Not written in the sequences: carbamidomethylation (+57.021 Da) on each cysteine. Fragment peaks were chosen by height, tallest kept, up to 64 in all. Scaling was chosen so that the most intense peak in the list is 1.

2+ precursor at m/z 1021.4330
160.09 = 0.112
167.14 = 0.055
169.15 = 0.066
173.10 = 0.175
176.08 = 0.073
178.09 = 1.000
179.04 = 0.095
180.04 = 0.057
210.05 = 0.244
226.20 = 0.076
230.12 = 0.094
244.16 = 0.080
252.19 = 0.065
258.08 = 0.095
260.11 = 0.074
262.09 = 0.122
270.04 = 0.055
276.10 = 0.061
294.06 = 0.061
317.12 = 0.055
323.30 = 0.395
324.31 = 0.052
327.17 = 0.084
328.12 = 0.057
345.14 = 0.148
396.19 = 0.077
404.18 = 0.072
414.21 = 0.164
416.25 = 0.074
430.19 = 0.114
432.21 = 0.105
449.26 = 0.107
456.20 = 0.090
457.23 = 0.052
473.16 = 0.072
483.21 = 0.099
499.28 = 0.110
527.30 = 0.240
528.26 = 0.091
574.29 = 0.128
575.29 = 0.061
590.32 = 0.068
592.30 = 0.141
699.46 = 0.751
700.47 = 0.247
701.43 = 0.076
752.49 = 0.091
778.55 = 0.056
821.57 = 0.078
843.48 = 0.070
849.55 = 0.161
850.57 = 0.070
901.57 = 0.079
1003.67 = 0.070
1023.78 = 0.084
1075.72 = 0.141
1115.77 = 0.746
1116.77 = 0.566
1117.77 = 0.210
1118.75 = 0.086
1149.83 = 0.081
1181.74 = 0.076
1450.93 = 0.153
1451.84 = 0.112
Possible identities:
1. CPSSCPATCPPKPPTCAPG | 0.99
Molecular formula: C83H132N24O28S4
Theoretical neutral mass: 2040.8526 Da
Error: -0.6 ppm
Explained intensity: 33%
Backbone bonds with an ion: 8 of 18
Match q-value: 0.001
Neutral mass: 2040.851 Da
Termini: one end was not made by the enzyme
Order taken from the database: C1-P2, P6-T8, C9-K12, P13-C16, P18-G19
Peak labels: 173.10: y2; 226.20: y3-H2O; 230.12: a2; 244.16: y3; 258.08: b2; 317.12: a3; 327.17: b3-H2O; 345.14: b3; 414.21: b4-H2O; 432.21: b4; 574.29: b5-H2O; 575.29: b5-H2O iso1; 592.30: b5; 699.46: y7; 700.47: y7 iso1; 843.48: b8-H2O; 849.55: y16²⁺; 1003.67: y10-H2O; 1181.74: y11; 1450.93: y14; 1451.84: y14 iso1

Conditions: The proteins underwent trypsin digestion. The peptide ions were fragmented by HCD. The fragment scans are low resolution (about ±0.5 m/z).